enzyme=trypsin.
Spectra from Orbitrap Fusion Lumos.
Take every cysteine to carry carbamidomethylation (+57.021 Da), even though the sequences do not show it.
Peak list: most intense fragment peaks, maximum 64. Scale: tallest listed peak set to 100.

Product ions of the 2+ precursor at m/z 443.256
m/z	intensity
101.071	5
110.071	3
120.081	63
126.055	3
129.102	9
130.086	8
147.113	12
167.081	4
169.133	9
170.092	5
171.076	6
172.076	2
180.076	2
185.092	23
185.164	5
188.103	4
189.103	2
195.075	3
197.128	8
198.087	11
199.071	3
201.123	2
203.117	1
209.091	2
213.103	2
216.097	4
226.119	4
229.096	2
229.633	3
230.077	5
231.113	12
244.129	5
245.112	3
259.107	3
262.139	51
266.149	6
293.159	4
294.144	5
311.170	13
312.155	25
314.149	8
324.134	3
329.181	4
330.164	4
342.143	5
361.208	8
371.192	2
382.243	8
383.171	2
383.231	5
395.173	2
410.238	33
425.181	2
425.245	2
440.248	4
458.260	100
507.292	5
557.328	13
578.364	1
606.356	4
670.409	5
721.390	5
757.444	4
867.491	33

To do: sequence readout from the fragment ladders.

Precursor m/z = 443.256, charge = 2+, neutral mass = 884.497 Da.

y ladder, read from the C-terminal end, beginning with water plus a proton (19.018):
y1 147.113: +128.095 = K
y2 262.139: +115.026 = D
y3 361.208: +99.069 = V
y4 458.260: +97.052 = P
y5 557.328: +99.068 = V
y6 670.409: +113.081 = L/I
y7 757.444: +87.035 = S
MH+ - last y ion: 128.06 = Q

In the b series, reading runs from the N-terminus and begins at a proton (1.007):
b2 216.097: +215.090 = maybe N + T, or Q + S; order not shown
b3 329.181: +113.084 = L/I

The matching peptide is QSLVPVDK; 884.497 Da is its calculated mass. The mass differences alone cannot distinguish L from I.

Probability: 99%
Fragment assignments: y4 (458.260), y2 (262.139), b4-H2O (410.238), b3-NH3 (312.155), b3-H2O (311.170), y5 (557.328), y1 (147.113), b2-H2O (198.087), internal VP-CO (169.133), y1-H2O (129.102), internal VP (197.128), y1-NH3 (130.086), y3 (361.208), a1 (101.071), b5-H2O (507.292), y6 (670.409), y2-H2O (244.129), b7-H2O (721.390), y4-H2O (440.248), b3 (329.181), y7 (757.444), a2 (188.103), b6-H2O (606.356), b2 (216.097), b2-NH3 (199.071), y2-NH3 (245.112), y4^2 (229.633), internal SL (201.123)